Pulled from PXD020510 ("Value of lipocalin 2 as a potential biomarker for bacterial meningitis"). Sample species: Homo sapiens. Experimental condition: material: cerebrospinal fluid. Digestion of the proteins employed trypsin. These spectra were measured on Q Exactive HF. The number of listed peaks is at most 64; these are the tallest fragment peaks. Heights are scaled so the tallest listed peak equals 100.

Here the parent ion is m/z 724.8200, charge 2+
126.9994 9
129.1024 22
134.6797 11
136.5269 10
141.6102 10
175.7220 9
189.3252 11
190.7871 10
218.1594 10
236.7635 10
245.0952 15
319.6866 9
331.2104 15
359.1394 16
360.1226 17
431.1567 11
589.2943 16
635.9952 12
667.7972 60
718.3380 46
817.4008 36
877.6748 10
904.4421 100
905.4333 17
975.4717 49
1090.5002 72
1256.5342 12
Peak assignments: 245.10 is internal PM[Oxidation]; 331.21 is y3; 359.14 is b4; 360.12 is internal PM[Oxidation]D; 431.16 is internal PM[Oxidation]DA; 589.29 is y5; 667.80 is y12++; 718.34 is y6; 817.40 is y7; 904.44 is y8; 975.47 is y9; 1090.50 is y10
Candidate: GGPM[Oxidation]DASVEEEGVR (90%); else GGP[Oxidation]MDASVEEEGVR (5%)
Localization is not certain.
Formula: C57H93N17O25S; Bonds covered: 8 of 13; From protein: Cystatin-C (CST3, P01034); Specificity: one end was not made by the enzyme; Order not shown by the fragments: P3-M4, G12-R14